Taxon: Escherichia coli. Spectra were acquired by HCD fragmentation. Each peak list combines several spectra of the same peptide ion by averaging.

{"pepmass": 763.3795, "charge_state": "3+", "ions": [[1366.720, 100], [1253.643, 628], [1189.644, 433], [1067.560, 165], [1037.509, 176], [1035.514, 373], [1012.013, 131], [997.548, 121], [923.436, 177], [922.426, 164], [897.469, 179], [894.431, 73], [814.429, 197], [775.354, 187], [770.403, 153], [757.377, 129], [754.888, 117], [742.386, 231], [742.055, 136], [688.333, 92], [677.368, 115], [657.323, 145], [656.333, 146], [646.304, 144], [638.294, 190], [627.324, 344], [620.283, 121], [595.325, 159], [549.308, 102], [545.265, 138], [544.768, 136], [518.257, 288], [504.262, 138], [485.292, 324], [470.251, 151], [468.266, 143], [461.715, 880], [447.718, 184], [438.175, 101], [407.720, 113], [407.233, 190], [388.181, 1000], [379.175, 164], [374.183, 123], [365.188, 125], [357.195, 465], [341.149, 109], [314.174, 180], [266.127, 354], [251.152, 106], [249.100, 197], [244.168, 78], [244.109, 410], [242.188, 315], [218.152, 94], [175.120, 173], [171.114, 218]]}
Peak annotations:
- y2+, 218.15
- b2-NH3+, 249.10
- b2+, 266.13
- PEN internal, 341.15
- y3+, 365.19
- b7-H2O++, 379.18
- b7++, 388.18
- y7++, 407.72
- b4+, 438.18
- b8++, 461.72
- b9++, 518.26
- y5+, 549.31
- y11-CH4SO++, 595.33
- b6-H2O+, 620.28
- y11++, 627.32
- b6+, 638.29
- y6+, 677.37
- b12++, 688.33
- precursor-CH4SO+++, 742.06
- precursor-CH4SO+++ isotope, 742.39
- b7+, 775.35
- y7+, 814.43
- a8+, 894.43
- b8+, 922.43
- b8+ isotope, 923.44
- y18++, 1012.01
- b9+, 1035.51
- y11-CH4SO+, 1189.64
- y11+, 1253.64
- y12+, 1366.72
Matches:
- HQGDVTHFLPENVHQALM(ox)AK [99%]
Molecular formula: C100H154N30O30S; Bonds covered: 12 of 19; Residues the ladder does not order: H1-Q2, G3-D4, V5-T6, P10-N12, A16-L17, A19-K20